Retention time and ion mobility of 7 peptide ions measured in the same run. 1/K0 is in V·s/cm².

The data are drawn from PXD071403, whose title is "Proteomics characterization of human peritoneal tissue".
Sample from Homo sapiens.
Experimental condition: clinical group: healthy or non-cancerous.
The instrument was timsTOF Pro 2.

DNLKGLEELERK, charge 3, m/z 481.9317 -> 1/K0 0.781, RT 30.5 min
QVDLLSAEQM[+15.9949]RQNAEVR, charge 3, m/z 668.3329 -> 1/K0 0.911, RT 29.7 min
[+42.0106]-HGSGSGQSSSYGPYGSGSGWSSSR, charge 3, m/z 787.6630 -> 1/K0 0.896, RT 21.6 min
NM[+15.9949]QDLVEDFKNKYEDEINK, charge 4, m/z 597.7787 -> 1/K0 0.838, RT 55.2 min
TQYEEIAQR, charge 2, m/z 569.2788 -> 1/K0 0.894, RT 14.8 min
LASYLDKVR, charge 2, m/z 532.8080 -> 1/K0 0.901, RT 21.2 min
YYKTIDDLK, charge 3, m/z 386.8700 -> 1/K0 0.757, RT 20.3 min